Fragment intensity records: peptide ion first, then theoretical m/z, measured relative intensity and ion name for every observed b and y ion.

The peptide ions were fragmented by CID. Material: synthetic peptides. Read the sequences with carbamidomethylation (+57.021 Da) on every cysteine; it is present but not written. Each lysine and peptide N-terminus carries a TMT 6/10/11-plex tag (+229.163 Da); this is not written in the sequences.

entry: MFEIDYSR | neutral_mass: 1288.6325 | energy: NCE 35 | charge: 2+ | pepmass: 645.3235
# peak_mz Relative Ion
865.433 100 b_5
425.214 90 y_3
637.322 17 b_3
929.436 14 y_7
361.211 11 b_1
653.325 11 y_5
750.406 9 b_4
508.279 8 b_2
1028.496 8 b_6
1115.528 7 b_7
782.368 4 y_6
540.241 3 y_4
262.151 1 y_2

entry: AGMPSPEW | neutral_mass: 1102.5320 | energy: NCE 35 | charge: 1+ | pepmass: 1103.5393
# peak_mz Relative Ion
489.269 100 b_3
899.449 95 b_7
673.354 75 b_5
358.229 29 b_2
615.277 26 y_5
431.193 22 y_3
586.322 7 b_4
746.318 5 y_6
803.339 5 y_7
518.225 3 y_4
770.407 2 b_6

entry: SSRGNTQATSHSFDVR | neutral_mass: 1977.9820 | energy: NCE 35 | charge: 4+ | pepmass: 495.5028
# peak_mz Relative Ion
274.187 100 y_2
481.909 39 b_12+++
610.315 30 b_10++
452.899 21 b_11+++
474.730 19 y_8++
623.315 15 y_5
480.757 10 b_7++
536.283 7 y_4
175.119 6 y_1
516.275 6 b_8++
566.799 6 b_9++
602.297 6 b_15+++
530.932 4 b_13+++
554.936 4 y_15+++
624.802 4 y_11++
380.690 3 y_6++
389.214 3 y_3
404.234 3 b_2
416.727 3 b_6++
424.206 3 y_7++
525.926 3 y_14+++
560.335 3 b_3
574.278 3 y_10++
678.845 3 b_11++
617.357 1 b_4

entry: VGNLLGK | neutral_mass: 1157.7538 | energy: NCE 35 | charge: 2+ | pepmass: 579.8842
# peak_mz Relative Ion
830.530 100 y_6
433.297 78 y_2
546.381 57 y_3
613.387 51 b_4
726.471 51 b_5
500.303 37 b_3
329.239 36 b_1
659.465 32 y_4
376.276 30 y_1
773.508 21 y_5
783.493 18 b_6
386.260 15 b_2
415.768 6 y_6++
330.236 4 y_4++
387.258 3 y_5++

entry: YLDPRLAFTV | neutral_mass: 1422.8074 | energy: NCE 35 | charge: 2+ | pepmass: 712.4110
# peak_mz Relative Ion
621.345 100 b_3
803.477 79 y_7
393.234 2 b_1
506.318 2 b_2
653.871 2 b_9++

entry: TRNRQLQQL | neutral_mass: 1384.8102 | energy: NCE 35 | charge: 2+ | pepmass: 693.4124
# peak_mz Relative Ion
627.865 100 b_8++
629.362 76 y_5
563.836 14 b_7++
899.506 9 y_7
757.463 8 b_4
443.264 6 b_5++
487.319 6 b_2
785.463 6 y_6
499.806 4 b_6++
601.362 4 b_3
260.160 2 y_2
379.235 2 b_4++
528.307 2 y_8++
331.218 1 b_1
388.219 1 y_3
998.606 1 b_6
1055.607 1 y_8

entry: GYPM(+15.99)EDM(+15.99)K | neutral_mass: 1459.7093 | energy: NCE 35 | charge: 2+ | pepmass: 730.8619
# peak_mz Relative Ion
523.311 100 y_2
938.413 100 b_6
450.255 67 b_2
1011.469 33 y_6

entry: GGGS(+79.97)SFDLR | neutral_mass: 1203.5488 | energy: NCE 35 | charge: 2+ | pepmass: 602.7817
# peak_mz Relative Ion
288.203 100 y_2
917.360 61 b_7
918.372 21 y_8
637.330 16 y_5
802.333 4 b_6
1030.444 4 b_8
403.230 3 y_3
175.119 2 y_1
287.192 2 b_1
568.233 2 b_4
550.298 1 y_4

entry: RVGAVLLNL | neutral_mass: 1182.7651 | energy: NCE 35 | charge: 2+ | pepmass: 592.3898
# peak_mz Relative Ion
526.843 100 b_8++
469.821 19 b_7++
413.279 15 b_6++
938.635 12 b_7
825.551 11 b_6
712.467 6 b_5
485.340 5 b_2
246.145 4 y_2
356.737 4 b_5++
386.271 2 b_1
699.440 2 y_7
571.381 1 y_5
613.398 1 b_4
798.508 1 y_8
1052.678 1 b_8

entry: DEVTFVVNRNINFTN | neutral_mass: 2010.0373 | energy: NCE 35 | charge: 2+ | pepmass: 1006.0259
# peak_mz Relative Ion
815.941 100 b_12++
889.475 82 b_13++
920.493 64 b_6
821.424 45 b_5
474.240 41 b_2
939.999 40 b_14++
758.920 39 b_11++
573.308 32 b_3
1019.561 29 b_7
345.197 27 b_1
674.356 24 b_4
1091.559 24 y_9
1438.744 24 y_12
702.378 23 b_10++
1190.628 18 y_10
1337.696 16 y_11
645.356 13 b_9++
1666.855 13 y_14
1133.604 12 b_8
1516.832 12 b_11
1537.812 12 y_13
878.448 7 y_7
1289.705 6 b_9
1403.748 6 b_10
833.931 5 y_14++
1630.875 3 b_12
546.283 2 y_9++
719.875 1 y_12++
722.347 1 y_6
769.410 1 y_13++